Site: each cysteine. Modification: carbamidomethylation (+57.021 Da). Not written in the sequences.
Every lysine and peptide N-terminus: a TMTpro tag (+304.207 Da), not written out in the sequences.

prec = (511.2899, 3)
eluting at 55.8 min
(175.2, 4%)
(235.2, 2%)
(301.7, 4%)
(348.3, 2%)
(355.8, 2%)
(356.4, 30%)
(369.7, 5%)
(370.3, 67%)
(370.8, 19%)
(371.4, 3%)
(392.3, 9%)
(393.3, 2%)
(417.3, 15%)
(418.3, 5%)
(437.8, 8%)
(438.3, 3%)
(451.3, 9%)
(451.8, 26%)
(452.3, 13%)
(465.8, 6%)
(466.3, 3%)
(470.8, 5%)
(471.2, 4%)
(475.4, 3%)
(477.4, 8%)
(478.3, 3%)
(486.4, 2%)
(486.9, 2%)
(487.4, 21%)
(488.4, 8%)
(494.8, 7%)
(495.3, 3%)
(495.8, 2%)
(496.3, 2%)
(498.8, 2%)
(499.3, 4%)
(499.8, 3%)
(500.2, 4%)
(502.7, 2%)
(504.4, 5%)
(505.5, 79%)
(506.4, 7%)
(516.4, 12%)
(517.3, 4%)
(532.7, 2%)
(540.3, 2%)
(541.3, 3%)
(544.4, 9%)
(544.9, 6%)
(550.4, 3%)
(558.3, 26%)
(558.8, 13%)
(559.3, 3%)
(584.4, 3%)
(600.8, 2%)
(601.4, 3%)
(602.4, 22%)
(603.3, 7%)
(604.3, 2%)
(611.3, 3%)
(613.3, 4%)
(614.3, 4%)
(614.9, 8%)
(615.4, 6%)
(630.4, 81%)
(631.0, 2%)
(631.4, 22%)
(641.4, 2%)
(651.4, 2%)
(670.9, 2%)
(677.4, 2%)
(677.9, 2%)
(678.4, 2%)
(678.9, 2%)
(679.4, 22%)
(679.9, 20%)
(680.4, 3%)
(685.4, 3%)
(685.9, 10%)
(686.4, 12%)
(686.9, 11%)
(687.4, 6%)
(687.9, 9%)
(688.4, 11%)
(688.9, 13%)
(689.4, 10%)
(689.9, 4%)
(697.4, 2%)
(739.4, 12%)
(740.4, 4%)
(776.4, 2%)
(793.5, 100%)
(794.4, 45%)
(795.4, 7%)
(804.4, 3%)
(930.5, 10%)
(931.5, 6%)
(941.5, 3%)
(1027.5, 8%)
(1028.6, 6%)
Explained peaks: 175.2 [y1] | 417.3 [y3] | 516.4 [y4] | 630.4 [y5] | 793.5 [y6] | 930.5 [y7] | 465.8 [y7++] | 1027.5 [y8] | 392.3 [b1] | 602.4 [b3] | 739.4 [b4] | 370.3 [b4++] | 451.8 [b5++] | 558.3 [b7++] | 614.9 [b8++] | 679.4 [b9++] | 499.3 [y4-NH3] | 487.4 [b2-H2O] | 584.4 [b3-H2O] | 477.4 [a2] | 393.3 [b1 13C] | 418.3 [y3 13C] | 488.4 [b2-H2O 13C] | 517.3 [y4 13C] | 603.3 [b3 13C] | 740.4 [b4 13C] | 794.4 [y6 13C] | 931.5 [y7 13C] | 1028.6 [y8 13C]
Hits:
1. SLPHYNVIER 99%
Elemental formula: C63[13C]7H111N17[15N]2O19 | Calculated monoisotopic mass: 1530.8479 Da | Error: -0.0 ppm | Share of listed intensity explained: 54% | Backbone bonds with an ion: 9 of 9 | Protein match: Hexosyltransferase (B3GALNT1, F6UCJ0) | Residues: 37-46 | Taxon: Macaca mulatta | Specificity: one end was not made by the enzyme | Order not shown by the fragments: none

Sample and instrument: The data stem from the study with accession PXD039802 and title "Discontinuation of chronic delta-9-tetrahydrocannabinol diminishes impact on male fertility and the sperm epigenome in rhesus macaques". Taxon: Macaca mulatta. The sample: run type: fraction series; material: seminal fluid; mixed conditions: pre-THC, moderate THC, heavy THC and post-discontinuation samples plus pooled reference. Digestion was done with trypsin. Data acquired on Orbitrap Fusion. MS2 resolution: low (0.5 m/z tolerance).